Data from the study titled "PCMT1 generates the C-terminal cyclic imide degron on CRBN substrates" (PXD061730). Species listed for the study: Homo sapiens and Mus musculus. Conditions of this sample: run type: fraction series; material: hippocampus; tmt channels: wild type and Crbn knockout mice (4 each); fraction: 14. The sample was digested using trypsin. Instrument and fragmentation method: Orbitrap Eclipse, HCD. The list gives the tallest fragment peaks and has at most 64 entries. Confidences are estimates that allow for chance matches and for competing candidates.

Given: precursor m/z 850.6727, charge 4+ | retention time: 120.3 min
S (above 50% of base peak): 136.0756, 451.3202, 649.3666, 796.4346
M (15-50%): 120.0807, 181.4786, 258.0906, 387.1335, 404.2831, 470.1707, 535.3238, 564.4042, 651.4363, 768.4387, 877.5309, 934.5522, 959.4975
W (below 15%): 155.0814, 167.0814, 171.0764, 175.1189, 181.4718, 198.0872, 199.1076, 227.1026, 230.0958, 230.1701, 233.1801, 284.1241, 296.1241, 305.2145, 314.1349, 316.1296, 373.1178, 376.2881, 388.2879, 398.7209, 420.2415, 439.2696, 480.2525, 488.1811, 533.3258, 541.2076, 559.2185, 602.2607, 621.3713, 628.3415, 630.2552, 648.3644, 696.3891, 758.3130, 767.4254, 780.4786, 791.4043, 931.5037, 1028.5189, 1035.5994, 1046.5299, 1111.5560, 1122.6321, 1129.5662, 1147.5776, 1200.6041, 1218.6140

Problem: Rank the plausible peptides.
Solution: [TMTpro]-VMNFYSTAPC[Carbamidomethyl]ETAAQSGSASTGPESLK[TMTpro] (confidence 99%)

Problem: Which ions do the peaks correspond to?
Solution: y(1) 451.3202, y(2) 564.4042, y(3) 651.4363, y(4) 780.4786, y(5) 877.5309, y(5)^2+ 439.2696, y(6) 934.5522, y(7) 1035.5994, y(8) 1122.6321, b(1) 404.2831, b(2) 535.3238, b(3) 649.3666, b(4) 796.4346, b(5) 959.4975, b(6) 1046.5299, b(7) 1147.5776, b(8) 1218.6140, b(6)-H2O 1028.5189, b(7)-H2O 1129.5662, b(8)-H2O 1200.6041, a(1) 376.2881, a(3) 621.3713, a(4) 768.4387, a(5) 931.5037, int(GP) 155.0814, int(PE-CO) 199.1076, int(PE) 227.1026, int(PC[Carbamidomethyl]-CO) 230.0958, int(PC[Carbamidomethyl]) 258.0906, int(GPE) 284.1241, int(PES-H2O) 296.1241, int(PES) 314.1349, int(PC[Carbamidomethyl]E) 387.1335, int(PC[Carbamidomethyl]ET) 488.1811, int(PC[Carbamidomethyl]ETA) 559.2185, int(PC[Carbamidomethyl]ETAA) 630.2552, F immonium 120.0807, Y immonium 136.0756, intact tag 305.2145

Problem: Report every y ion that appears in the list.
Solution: y1, y2, y3, y4, y5, y6, y7 and y8.